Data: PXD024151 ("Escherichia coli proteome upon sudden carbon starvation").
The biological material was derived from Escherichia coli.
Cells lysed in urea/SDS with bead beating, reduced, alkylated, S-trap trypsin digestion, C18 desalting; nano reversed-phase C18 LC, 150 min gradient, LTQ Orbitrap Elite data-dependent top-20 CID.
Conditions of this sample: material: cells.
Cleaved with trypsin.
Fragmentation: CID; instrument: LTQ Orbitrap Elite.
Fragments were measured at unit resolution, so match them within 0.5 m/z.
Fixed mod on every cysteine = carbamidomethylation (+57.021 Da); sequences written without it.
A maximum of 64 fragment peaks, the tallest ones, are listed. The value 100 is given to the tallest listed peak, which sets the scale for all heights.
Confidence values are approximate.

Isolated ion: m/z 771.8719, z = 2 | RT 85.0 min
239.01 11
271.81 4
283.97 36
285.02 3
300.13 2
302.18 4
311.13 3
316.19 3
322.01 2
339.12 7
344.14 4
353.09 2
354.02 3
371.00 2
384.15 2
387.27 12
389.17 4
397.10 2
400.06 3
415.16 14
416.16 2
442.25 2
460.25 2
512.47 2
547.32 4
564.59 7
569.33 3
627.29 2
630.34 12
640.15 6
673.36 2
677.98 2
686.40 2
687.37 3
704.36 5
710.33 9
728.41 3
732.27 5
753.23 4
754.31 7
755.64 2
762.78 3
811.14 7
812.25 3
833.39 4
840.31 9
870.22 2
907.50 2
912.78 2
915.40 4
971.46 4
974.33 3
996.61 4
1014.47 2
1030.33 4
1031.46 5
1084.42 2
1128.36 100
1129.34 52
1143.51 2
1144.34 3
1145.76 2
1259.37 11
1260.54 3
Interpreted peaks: 283.97 b3, 344.14 y3-NH3, 387.27 a4, 397.10 b4-H2O, 415.16 b4, 416.16 b4 13C, 547.32 y5, 569.33 b6, 630.34 y11 2+, 710.33 y6, 732.27 b7, 811.14 y7, 812.25 y7 13C, 833.39 b8, 974.33 y8, 1031.46 y9, 1128.36 y10, 1129.34 y10 13C, 1259.37 y11, 1260.54 y11 13C
Candidates:
1) VAIMPGYTYGEEGR	very strong, 99%
Elemental formula: C68H103N17O22S
Precursor mass error: +7.0 ppm
Share of listed intensity explained: 65%
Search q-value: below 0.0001
Protein match: Protein MalY (malY, P23256)
Position in protein: 348-361
Taxon: Escherichia coli
Neutral mass: 1541.729 Da
Residues whose order the peaks leave open: V1-I3, G10-R14